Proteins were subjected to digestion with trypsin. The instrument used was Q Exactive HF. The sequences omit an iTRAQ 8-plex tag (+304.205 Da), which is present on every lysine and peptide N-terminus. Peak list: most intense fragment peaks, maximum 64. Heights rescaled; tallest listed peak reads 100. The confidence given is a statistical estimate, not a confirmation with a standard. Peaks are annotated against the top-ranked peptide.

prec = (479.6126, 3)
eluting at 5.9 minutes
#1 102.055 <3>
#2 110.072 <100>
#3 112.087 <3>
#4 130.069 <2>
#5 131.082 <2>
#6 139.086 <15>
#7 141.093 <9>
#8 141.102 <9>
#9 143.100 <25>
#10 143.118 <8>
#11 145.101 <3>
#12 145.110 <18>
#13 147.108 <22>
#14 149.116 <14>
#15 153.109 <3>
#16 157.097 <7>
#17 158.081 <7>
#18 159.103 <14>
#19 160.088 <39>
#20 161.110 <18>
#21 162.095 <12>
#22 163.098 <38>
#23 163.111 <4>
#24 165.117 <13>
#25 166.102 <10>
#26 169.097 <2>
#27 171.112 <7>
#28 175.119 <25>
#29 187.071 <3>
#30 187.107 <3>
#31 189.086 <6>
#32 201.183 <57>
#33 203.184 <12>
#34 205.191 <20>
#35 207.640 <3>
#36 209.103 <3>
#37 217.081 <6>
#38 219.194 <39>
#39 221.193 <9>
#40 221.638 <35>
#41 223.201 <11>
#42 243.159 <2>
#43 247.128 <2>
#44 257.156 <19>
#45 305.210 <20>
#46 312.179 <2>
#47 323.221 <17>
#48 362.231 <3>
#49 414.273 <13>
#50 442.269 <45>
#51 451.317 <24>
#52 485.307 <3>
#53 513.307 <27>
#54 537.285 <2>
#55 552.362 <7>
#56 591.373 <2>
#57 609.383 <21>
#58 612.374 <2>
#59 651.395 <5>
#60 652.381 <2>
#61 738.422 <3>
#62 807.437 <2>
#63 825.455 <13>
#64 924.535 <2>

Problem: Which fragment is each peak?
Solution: 102.055: imm(E) | 110.072: imm(H) | 221.638: b1^2+ | 257.156: b2^2+ | 305.210: tag ion | 414.273: a1 | 442.269: b1 | 451.317: y1 | 485.307: a2 | 513.307: b2 | 552.362: y2 | 591.373: y3-H2O | 609.383: y3 | 612.374: b3 | 738.422: y4 | 825.455: y5

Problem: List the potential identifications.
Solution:
  HAVSEGTK (99%)

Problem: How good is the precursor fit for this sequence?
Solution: Theory gives m/z 479.6154; the error is then -5.9 ppm.

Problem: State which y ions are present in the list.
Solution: y1, y2, y3, y4 and y5.